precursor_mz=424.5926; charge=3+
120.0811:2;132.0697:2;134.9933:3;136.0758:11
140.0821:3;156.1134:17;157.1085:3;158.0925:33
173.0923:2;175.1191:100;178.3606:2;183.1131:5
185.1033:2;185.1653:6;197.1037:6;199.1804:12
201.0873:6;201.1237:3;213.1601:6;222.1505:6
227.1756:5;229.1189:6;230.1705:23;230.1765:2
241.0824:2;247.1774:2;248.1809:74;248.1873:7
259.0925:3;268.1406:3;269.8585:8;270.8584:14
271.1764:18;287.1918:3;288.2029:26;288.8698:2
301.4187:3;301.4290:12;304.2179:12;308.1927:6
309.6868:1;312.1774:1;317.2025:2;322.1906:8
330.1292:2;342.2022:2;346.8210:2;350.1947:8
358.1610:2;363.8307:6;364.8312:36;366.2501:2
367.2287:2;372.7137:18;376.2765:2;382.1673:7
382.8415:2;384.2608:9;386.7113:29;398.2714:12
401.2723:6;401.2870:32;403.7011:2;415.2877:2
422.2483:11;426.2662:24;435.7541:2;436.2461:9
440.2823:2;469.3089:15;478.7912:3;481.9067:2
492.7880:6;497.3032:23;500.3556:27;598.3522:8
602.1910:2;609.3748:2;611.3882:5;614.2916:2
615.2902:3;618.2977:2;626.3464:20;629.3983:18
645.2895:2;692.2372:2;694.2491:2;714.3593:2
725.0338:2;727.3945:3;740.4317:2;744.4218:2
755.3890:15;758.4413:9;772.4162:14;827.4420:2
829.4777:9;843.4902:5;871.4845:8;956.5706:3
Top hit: [TMT6plex]-GRAEEVLLR
Confidence: 99%
Close rivals: none found
Modifications: a TMT 6/10/11-plex tag on the N-terminus
Monoisotopic mass: 1270.7560 Da
Precursor mass error: -0.0 ppm
Explained intensity: 59%
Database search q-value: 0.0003
Species: Mus musculus
Precursor neutral mass: 1270.756 Da
Ions assigned:
157.11  y1-H2O
158.09  y1-NH3
173.09  int. AE-CO
175.12  y1
185.17  int. VL-CO
199.18  int. LL-CO
201.09  int. AE
201.12  int. EV-CO
213.16  int. VL
222.15  b2++
227.18  int. LL
229.12  int. EV
230.17  tag ion
241.08  int. EE-H2O
259.09  int. EE
271.18  y2-NH3
287.19  b1
288.20  y2
322.19  b4++
330.13  int. AEE
342.20  int. EVL
358.16  int. EEV
384.26  y3-NH3
386.71  b5++
401.29  y3
426.27  b2-NH3
436.25  b6++
492.79  b7++
497.30  b3-NH3
500.36  y4
611.39  y5-H2O
626.35  b4-NH3
629.40  y5
740.43  y6-H2O
744.42  a5
755.39  b5-NH3
758.44  y6
772.42  b5
829.48  y7
843.49  a6
871.48  b6

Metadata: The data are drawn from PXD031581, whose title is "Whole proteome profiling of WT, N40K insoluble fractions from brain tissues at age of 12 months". The sample was taken from Mus musculus. Sample details: run type: fraction series; material: hippocampus; time: 12 months of age; extract: RIPA-insoluble fraction (8 M urea, 2% SDS); tmt mix: wild type and N40K transgenic; fraction: 34. The digesting enzyme was trypsin. The mass spectrometer used was Q Exactive HF, with HCD as the fragmentation method.